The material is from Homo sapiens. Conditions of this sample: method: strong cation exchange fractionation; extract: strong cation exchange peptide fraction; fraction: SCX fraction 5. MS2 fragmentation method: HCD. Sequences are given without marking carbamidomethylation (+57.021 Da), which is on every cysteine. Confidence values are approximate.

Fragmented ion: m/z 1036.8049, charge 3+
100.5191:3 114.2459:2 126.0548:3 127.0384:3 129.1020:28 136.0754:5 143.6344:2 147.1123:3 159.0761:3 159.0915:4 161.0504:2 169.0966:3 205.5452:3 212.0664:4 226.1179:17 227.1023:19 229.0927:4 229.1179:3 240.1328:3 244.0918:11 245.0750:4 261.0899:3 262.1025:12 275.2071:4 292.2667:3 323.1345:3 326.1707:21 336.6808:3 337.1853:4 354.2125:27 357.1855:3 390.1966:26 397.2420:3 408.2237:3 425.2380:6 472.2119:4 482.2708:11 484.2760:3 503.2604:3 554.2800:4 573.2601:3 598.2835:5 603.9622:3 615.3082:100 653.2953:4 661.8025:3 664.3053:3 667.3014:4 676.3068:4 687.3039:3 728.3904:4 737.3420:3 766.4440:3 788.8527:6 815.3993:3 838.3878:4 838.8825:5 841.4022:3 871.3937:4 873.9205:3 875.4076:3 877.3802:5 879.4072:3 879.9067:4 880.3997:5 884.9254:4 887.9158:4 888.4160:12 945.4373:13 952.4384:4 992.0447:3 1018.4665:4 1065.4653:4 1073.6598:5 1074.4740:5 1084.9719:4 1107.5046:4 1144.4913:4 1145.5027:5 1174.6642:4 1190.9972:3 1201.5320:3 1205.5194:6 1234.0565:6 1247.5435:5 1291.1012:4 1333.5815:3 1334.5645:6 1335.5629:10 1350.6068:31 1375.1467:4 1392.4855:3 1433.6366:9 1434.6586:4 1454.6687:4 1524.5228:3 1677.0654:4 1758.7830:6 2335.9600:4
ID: NNKDTNKYEGWPEVVEMEGCIPQKQD
ID confidence: secure
Not ruled out: none close
Modifications: only the fixed ones
Molecular formula: C132H202N36O47S2
Theoretical neutral mass: 3107.3965 Da
Explained intensity: 67%
Protein match: Protein FAM3C (FAM3C, Q92520)
Location: 202-227
Taxon: Homo sapiens
Precursor neutral mass: 3107.393 Da
Stretches of unproven order: Y8-E9, G10-W11, P12-E13, P22-Q23, Q25-D26
What each peak is: 262.1025 -> y2, 390.1966 -> y3, 615.3082 -> y5, 728.3904 -> y6, 888.4160 -> y7, 945.4373 -> y8, 1074.4740 -> y9, 1205.5194 -> y10, 1334.5645 -> y11, 1433.6366 -> y12, 1758.7830 -> y15, 879.9067 -> y15^2, 229.0927 -> b2, 357.1855 -> b3, 472.2119 -> b4, 573.2601 -> b5, 687.3039 -> b6, 815.3993 -> b7, 1107.5046 -> b9, 1350.6068 -> b11, 788.8527 -> b13^2, 838.3878 -> b14^2, 887.9158 -> b15^2, 952.4384 -> b16^2, 1190.9972 -> b20^2, 1247.5435 -> b21^2, 244.0918 -> y2-H2O, 245.0750 -> y2-NH3, 598.2835 -> y5-NH3, 871.3937 -> y7-NH3, 212.0664 -> b2-NH3, 1333.5815 -> b11-NH3, 667.3014 -> b11-NH3^2, 879.4072 -> b15-NH3^2, 226.1179 -> internal PQ, 227.1023 -> internal PE, 229.1179 -> internal EV, 261.0899 -> internal EM, 326.1707 -> internal PEV, 354.2125 -> internal PQK, 425.2380 -> internal PEVV, 482.2708 -> internal PQKQ, 554.2800 -> internal PEVVE, 136.0754 -> imm. Y, 159.0915 -> imm. W, 838.8825 -> b14^2 isotope